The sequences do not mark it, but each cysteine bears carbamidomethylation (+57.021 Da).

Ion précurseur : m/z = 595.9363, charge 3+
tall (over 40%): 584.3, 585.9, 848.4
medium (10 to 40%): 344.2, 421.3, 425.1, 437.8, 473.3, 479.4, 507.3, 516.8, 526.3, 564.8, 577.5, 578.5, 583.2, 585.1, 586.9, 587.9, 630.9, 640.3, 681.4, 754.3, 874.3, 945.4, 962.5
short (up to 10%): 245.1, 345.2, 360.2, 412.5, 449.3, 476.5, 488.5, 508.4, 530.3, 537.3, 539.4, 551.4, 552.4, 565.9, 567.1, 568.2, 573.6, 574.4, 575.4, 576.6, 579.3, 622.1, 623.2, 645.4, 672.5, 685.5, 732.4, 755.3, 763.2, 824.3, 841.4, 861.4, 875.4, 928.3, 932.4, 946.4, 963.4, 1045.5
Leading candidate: LPTDFNEGASNNTYSR
How sure: fairly high
Chemical formula: C75H112N22O29; Calculated mass: 1784.7966 Da; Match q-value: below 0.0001
Assignments:
245.1 y2-NH3
421.3 y7²⁺
425.1 y3
437.8 b8²⁺
473.3 b9²⁺
516.8 b10²⁺
526.3 y4
564.8 b11-H2O²⁺
630.9 b12²⁺
640.3 y5
672.5 b13-H2O²⁺
681.4 b13²⁺
754.3 y6
755.3 y6 iso1
824.3 y7-NH3
841.4 y7
874.3 b8
875.4 b8 iso1
928.3 b9-NH3
945.4 b9
946.4 b9 iso1

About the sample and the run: Digestion enzyme: trypsin. Note that the instrument was LTQ Orbitrap Velos. Fragments were measured at unit resolution, so match them within 0.5 m/z.